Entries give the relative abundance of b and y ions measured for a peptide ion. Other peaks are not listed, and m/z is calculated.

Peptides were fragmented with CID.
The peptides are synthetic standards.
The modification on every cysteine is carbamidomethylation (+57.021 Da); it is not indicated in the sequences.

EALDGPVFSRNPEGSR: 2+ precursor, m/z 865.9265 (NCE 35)
262.151 = 1 <y2>
319.172 = 2 <y3>
429.198 = 1 <b4>
448.215 = 1 <y4>
451.726 = 1 <y8++>
486.219 = 1 <b5>
525.260 = 1 <y9++>
545.268 = 2 <y5>
583.272 = 1 <b6>
623.320 = 1 <y11++>
651.831 = 100 <y12++>
659.311 = 2 <y6>
682.341 = 1 <b7>
709.345 = 1 <y13++>
735.355 = 1 <b14++>
765.887 = 1 <y14++>
778.871 = 1 <b15++>
801.405 = 8 <y15++>
815.412 = 1 <y7>
829.409 = 1 <b8>
902.444 = 1 <y8>
916.441 = 1 <b9>
1049.512 = 1 <y9>
1072.542 = 1 <b10>
1186.585 = 1 <b11>
1245.633 = 1 <y11>
1283.638 = 1 <b12>
1302.655 = 1 <y12>
1412.680 = 3 <b13>
1469.702 = 1 <b14>
1556.734 = 1 <b15>
1601.803 = 1 <y15>

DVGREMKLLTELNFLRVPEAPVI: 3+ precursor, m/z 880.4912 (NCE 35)
279.138 = 1 <b5++>
328.223 = 9 <y3>
399.260 = 3 <y4>
408.705 = 1 <b7++>
428.225 = 1 <b4>
465.247 = 1 <b8++>
497.308 = 1 <y9++>
528.303 = 1 <y5>
557.268 = 1 <b5>
572.313 = 1 <b10++>
625.356 = 24 <y6>
636.834 = 2 <b11++>
684.406 = 2 <y12++>
688.308 = 2 <b6>
693.376 = 3 <b12++>
724.424 = 9 <y7>
750.398 = 5 <b13++>
799.451 = 1 <y14++>
816.403 = 3 <b7>
823.932 = 6 <b14++>
912.535 = 1 <y16++>
929.487 = 1 <b8>
958.525 = 26 <b16++>
976.583 = 1 <y17++>
993.609 = 7 <y9>
1008.059 = 100 <b17++>
1042.571 = 2 <b9>
1056.585 = 2 <b18++>
1106.624 = 1 <y19++>
1121.107 = 12 <b19++>
1140.678 = 3 <y10>
1143.619 = 2 <b10>
1156.625 = 88 <b20++>
1184.675 = 1 <y20++>
1254.686 = 7 <b22++>
1254.720 = 7 <y11>
1262.720 = 1 <y22++>
1272.662 = 1 <b11>
1367.805 = 1 <y12>
1385.746 = 1 <b12>
1496.847 = 1 <y13>
1499.789 = 1 <b13>
1597.895 = 1 <y14>
1646.857 = 1 <b14>
1710.979 = 1 <y15>

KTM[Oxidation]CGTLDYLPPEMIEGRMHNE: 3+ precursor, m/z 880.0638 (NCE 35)
262.103 = 1 <y2>
269.112 = 1 <b4++>
348.146 = 1 <b6++>
372.166 = 3 <y6++>
377.185 = 1 <b3>
399.162 = 3 <y3>
436.688 = 1 <y7++>
462.202 = 1 <b8++>
493.230 = 1 <y8++>
537.216 = 2 <b4>
594.237 = 1 <b5>
600.275 = 1 <b10++>
623.271 = 2 <y10++>
671.798 = 4 <y11++>
686.304 = 2 <y5>
695.285 = 1 <b6>
697.328 = 5 <b12++>
720.324 = 100 <y12++>
743.325 = 8 <y6>
761.849 = 3 <b13++>
808.369 = 3 <b7>
827.370 = 5 <b14++>
872.368 = 11 <y7>
915.911 = 5 <y15++>
923.396 = 8 <b8>
948.433 = 1 <b16++>
972.453 = 7 <y16++>
976.944 = 1 <b17++>
985.452 = 6 <y8>
1022.977 = 3 <y17++>
1051.488 = 3 <y18++>
1054.994 = 3 <b18++>
1086.459 = 8 <b9>
1116.492 = 6 <y9>
1120.515 = 8 <b19++>
1131.503 = 1 <y19++>
1199.543 = 36 <b10>
1205.021 = 1 <y20++>
1245.535 = 4 <y10>
1246.065 = 4 <b21++>
1255.545 = 9 <y21++>
1296.596 = 1 <b11>
1342.588 = 8 <y11>
1393.649 = 1 <b12>
1439.641 = 9 <y12>
1522.692 = 1 <b13>
1653.732 = 1 <b14>
1895.859 = 1 <b16>

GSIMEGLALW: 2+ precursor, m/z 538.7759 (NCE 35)
205.097 = 16 <y1>
258.145 = 1 <b3>
318.181 = 1 <y2>
389.185 = 95 <b4>
389.218 = 95 <y3>
502.302 = 39 <y4>
518.228 = 11 <b5>
559.324 = 15 <y5>
575.249 = 33 <b6>
688.333 = 100 <b7>
688.366 = 100 <y6>
759.371 = 1 <b8>
819.407 = 2 <y7>
872.455 = 23 <b9>
932.491 = 1 <y8>
1019.523 = 1 <y9>

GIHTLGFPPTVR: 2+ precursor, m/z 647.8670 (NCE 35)
274.187 = 1 <y2>
290.166 = 14 <b6++>
308.172 = 9 <b3>
375.235 = 2 <y3>
387.219 = 3 <y7++>
409.219 = 19 <b4>
412.227 = 1 <b8++>
472.288 = 6 <y4>
494.285 = 7 <y9++>
511.277 = 5 <b10++>
522.303 = 33 <b5>
562.814 = 32 <y10++>
569.341 = 69 <y5>
579.325 = 23 <b6>
619.356 = 3 <y11++>
716.409 = 24 <y6>
726.393 = 44 <b7>
773.430 = 100 <y7>
823.446 = 5 <b8>
886.515 = 31 <y8>
920.499 = 1 <b9>
987.562 = 22 <y9>
1021.547 = 3 <b10>
1120.615 = 6 <b11>
1124.621 = 1 <y10>

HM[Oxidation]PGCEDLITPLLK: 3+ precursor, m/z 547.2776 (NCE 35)
187.144 = 1 <y3++>
220.092 = 1 <b4++>
235.670 = 1 <y4++>
260.197 = 1 <y2>
285.102 = 2 <b2>
286.194 = 1 <y5++>
300.107 = 1 <b5++>
342.736 = 8 <y6++>
364.628 = 4 <b6++>
373.281 = 1 <y3>
382.154 = 1 <b3>
399.278 = 7 <y7++>
422.142 = 15 <b7++>
439.176 = 1 <b4>
456.792 = 4 <y8++>
470.334 = 16 <y4>
478.684 = 85 <b8++>
521.313 = 6 <y9++>
535.226 = 100 <b9++>
571.381 = 84 <y5>
585.750 = 28 <b10++>
599.206 = 4 <b5>
601.328 = 2 <y10++>
629.839 = 1 <y11++>
684.465 = 75 <y6>
690.818 = 3 <b12++>
728.249 = 3 <b6>
747.360 = 14 <b13++>
751.883 = 3 <y13++>
797.549 = 8 <y7>
843.276 = 18 <b7>
912.576 = 4 <y8>
956.360 = 11 <b8>
1041.619 = 1 <y9>
1069.444 = 1 <b9>
1170.492 = 1 <b10>

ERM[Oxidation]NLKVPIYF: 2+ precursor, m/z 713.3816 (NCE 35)
286.151 = 1 <b2>
329.150 = 31 <y2>
383.729 = 1 <y6++>
394.708 = 1 <b6++>
433.186 = 1 <b3>
440.271 = 1 <y7++>
442.234 = 1 <y3>
444.242 = 4 <b7++>
492.768 = 3 <b8++>
497.292 = 1 <y8++>
539.286 = 75 <y4>
547.229 = 2 <b4>
549.310 = 19 <b9++>
570.810 = 1 <y9++>
630.842 = 33 <b10++>
638.355 = 13 <y5>
648.860 = 19 <y10++>
660.313 = 18 <b5>
766.450 = 3 <y6>
788.408 = 16 <b6>
887.477 = 100 <b7>
984.530 = 1 <b8>
993.577 = 1 <y8>
1097.614 = 7 <b9>
1140.612 = 1 <y9>
1260.677 = 1 <b10>

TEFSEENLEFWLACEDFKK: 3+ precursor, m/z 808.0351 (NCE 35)
231.098 = 1 <b2>
269.155 = 1 <y4++>
378.166 = 1 <b3>
413.692 = 1 <y6++>
422.276 = 1 <y3>
449.210 = 1 <y7++>
465.198 = 1 <b4>
505.752 = 1 <y8++>
537.303 = 1 <y4>
594.241 = 1 <b5>
598.792 = 1 <y9++>
666.346 = 1 <y5>
672.326 = 7 <y10++>
723.283 = 1 <b6>
736.848 = 3 <y11++>
793.390 = 1 <y12++>
826.376 = 1 <y6>
837.326 = 1 <b7>
850.411 = 4 <y13++>
897.413 = 1 <y7>
914.932 = 8 <y14++>
950.410 = 1 <b8>
979.454 = 9 <y15++>
1010.498 = 1 <y8>
1022.970 = 28 <y16++>
1079.453 = 1 <b9>
1096.504 = 100 <y17++>
1138.496 = 1 <b18++>
1196.577 = 1 <y9>
1226.521 = 1 <b10>
1343.645 = 1 <y10>
1412.600 = 1 <b11>
1472.688 = 1 <y11>
1525.685 = 1 <b12>
1585.772 = 1 <y12>

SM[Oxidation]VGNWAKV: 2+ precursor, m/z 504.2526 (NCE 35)
235.075 = 44 <b2>
246.181 = 25 <y2>
252.152 = 1 <y4++>
309.174 = 1 <y5++>
317.218 = 15 <y3>
334.143 = 23 <b3>
387.219 = 5 <y7++>
391.165 = 4 <b4>
445.713 = 20 <b8++>
460.737 = 8 <y8++>
617.341 = 7 <y5>
674.362 = 71 <y6>
691.287 = 11 <b6>
762.324 = 46 <b7>
773.430 = 100 <y7>
890.419 = 8 <b8>
920.466 = 1 <y8>

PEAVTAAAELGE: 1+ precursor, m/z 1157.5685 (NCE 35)
397.208 = 7 <b4>
447.209 = 1 <y4>
498.256 = 6 <b5>
518.246 = 1 <y5>
569.293 = 11 <b6>
589.283 = 1 <y6>
640.330 = 18 <b7>
660.320 = 3 <y7>
711.367 = 15 <b8>
761.368 = 8 <y8>
840.410 = 66 <b9>
860.436 = 2 <y9>
931.473 = 1 <y10>
953.494 = 100 <b10>
1010.515 = 39 <b11>
1060.516 = 1 <y11>

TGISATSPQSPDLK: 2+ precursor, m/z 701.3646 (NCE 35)
260.197 = 13 <y2>
272.160 = 5 <b3>
359.193 = 5 <b4>
375.224 = 1 <y3>
430.230 = 12 <b5>
436.230 = 1 <y8++>
472.277 = 37 <y4>
486.753 = 2 <y9++>
522.272 = 1 <y10++>
531.277 = 13 <b6>
559.309 = 18 <y5>
565.788 = 8 <y11++>
618.309 = 17 <b7>
622.330 = 10 <y12++>
650.841 = 1 <y13++>
687.367 = 1 <y6>
715.362 = 1 <b8>
784.420 = 100 <y7>
843.421 = 9 <b9>
871.452 = 67 <y8>
930.453 = 22 <b10>
972.500 = 75 <y9>
1027.505 = 1 <b11>
1043.537 = 23 <y10>
1130.569 = 35 <y11>
1142.532 = 14 <b12>
1243.653 = 1 <y12>
1255.616 = 11 <b13>

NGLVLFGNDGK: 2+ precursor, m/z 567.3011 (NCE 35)
172.072 = 2 <b2>
204.134 = 1 <y2>
245.616 = 1 <y5++>
285.156 = 61 <b3>
319.151 = 2 <y6++>
319.161 = 2 <y3>
375.693 = 1 <y7++>
384.224 = 41 <b4>
425.227 = 1 <y8++>
433.204 = 5 <y4>
481.769 = 4 <y9++>
490.226 = 33 <y5>
497.308 = 17 <b5>
510.280 = 2 <y10++>
637.294 = 49 <y6>
644.377 = 12 <b6>
701.398 = 2 <b7>
750.378 = 100 <y7>
815.441 = 1 <b8>
849.446 = 75 <y8>
930.468 = 3 <b9>
962.531 = 3 <y9>
987.489 = 1 <b10>
1019.552 = 1 <y10>

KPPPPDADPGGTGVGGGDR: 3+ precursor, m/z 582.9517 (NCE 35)
175.119 = 1 <y1>
210.634 = 1 <b4++>
226.155 = 10 <b2>
231.109 = 1 <y5++>
259.160 = 1 <b5++>
280.643 = 2 <y6++>
290.146 = 1 <y2>
309.154 = 1 <y7++>
323.208 = 1 <b3>
347.167 = 4 <y3>
352.192 = 1 <b7++>
359.678 = 4 <y8++>
388.188 = 3 <y9++>
404.189 = 16 <y4>
409.706 = 4 <b8++>
420.261 = 1 <b4>
458.232 = 5 <b9++>
461.210 = 100 <y5>
465.225 = 56 <y11++>
486.743 = 4 <b10++>
515.254 = 6 <b11++>
517.313 = 2 <b5>
522.739 = 4 <y12++>
558.257 = 4 <y13++>
560.279 = 16 <y6>
565.777 = 36 <b12++>
594.288 = 11 <b13++>
617.300 = 30 <y7>
632.340 = 4 <b6>
643.822 = 33 <b14++>
664.297 = 1 <y15++>
672.333 = 14 <b15++>
700.844 = 2 <b16++>
703.377 = 5 <b7>
712.824 = 2 <y16++>
718.348 = 6 <y8>
729.355 = 2 <b17++>
761.350 = 27 <y17++>
775.369 = 6 <y9>
786.868 = 2 <b18++>
818.404 = 53 <b8>
832.391 = 4 <y10>
915.457 = 1 <b9>
929.444 = 4 <y11>
972.479 = 3 <b10>
1029.500 = 2 <b11>
1044.470 = 1 <y12>
1130.548 = 2 <b12>
1187.569 = 1 <b13>
1230.535 = 1 <y14>

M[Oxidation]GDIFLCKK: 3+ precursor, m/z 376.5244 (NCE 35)
138.108 = 1 <y2++>
147.113 = 5 <y1>
205.064 = 4 <b2>
218.123 = 18 <y3++>
274.665 = 100 <y4++>
320.091 = 9 <b3>
348.199 = 47 <y5++>
404.741 = 64 <y6++>
433.175 = 6 <b4>
435.238 = 30 <y3>
462.255 = 17 <y7++>
490.765 = 77 <y8++>
491.230 = 58 <b8++>
548.323 = 16 <y4>
580.244 = 7 <b5>
693.328 = 1 <b6>
695.391 = 2 <y5>
808.475 = 1 <y6>
853.358 = 1 <b7>